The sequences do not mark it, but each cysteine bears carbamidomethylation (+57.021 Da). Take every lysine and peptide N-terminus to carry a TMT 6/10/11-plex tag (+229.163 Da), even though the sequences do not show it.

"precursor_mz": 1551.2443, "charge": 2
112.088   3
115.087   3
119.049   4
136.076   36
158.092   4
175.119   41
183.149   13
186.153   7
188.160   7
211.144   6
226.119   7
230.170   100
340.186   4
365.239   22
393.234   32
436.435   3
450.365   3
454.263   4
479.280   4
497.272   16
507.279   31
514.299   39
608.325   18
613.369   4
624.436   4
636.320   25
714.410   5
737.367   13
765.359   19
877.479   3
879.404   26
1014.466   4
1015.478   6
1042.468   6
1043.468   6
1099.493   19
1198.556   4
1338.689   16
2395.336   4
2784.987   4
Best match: YNEENYGVVSTYDSSLSSYTVPLER
Estimated confidence: 99%
Calculated mass: 3100.4716 Da
Precursor mass error: +0.8 ppm
Backbone bonds with an ion: 14 of 24
From protein: Ataxin-2 (Atxn2, O70305)
Protein positions: 373-397
What each peak is:
112.088   3 [imm. R-NH3]
115.087   3 [?]
119.049   4 [?]
136.076   36 [imm. Y]
158.092   4 [y1-NH3]
175.119   41 [y1]
183.149   13 [internal PL-CO]
186.153   7 [?]
188.160   7 [?]
211.144   6 [internal PL]
226.119   7 [?]
230.170   100 [tag ion]
340.186   4 [internal PLE]
365.239   22 [a1]
393.234   32 [b1]
436.435   3 [?]
450.365   3 [?]
454.263   4 [?]
479.280   4 [a2]
497.272   16 [y4-NH3]
507.279   31 [b2]
514.299   39 [y4]
608.325   18 [a3]
613.369   4 [y5]
624.436   4 [?]
636.320   25 [b3]
714.410   5 [y6]
737.367   13 [a4]
765.359   19 [b4]
877.479   3 [y7]
879.404   26 [b5]
1014.466   4 [?]
1015.478   6 [?]
1042.468   6 [b6]
1043.468   6 [b6 isotope]
1099.493   19 [b7]
1198.556   4 [b8]
1338.689   16 [y12]
2395.336   4 [?]
2784.987   4 [?]

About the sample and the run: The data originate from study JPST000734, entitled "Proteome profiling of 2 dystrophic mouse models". The sample was taken from Mus musculus. Conditions of this sample: strain: C57BL/6 background; material: tibialis anterior muscle; health: mixed: healthy and Duchenne muscular dystrophy models; multiplexed genotypes: wild type, mdx, mdx52 (3 mice each); fraction: IEF fraction 13. Protease for the digest: trypsin. Mass spectrometer Q Exactive, fragmentation HCD.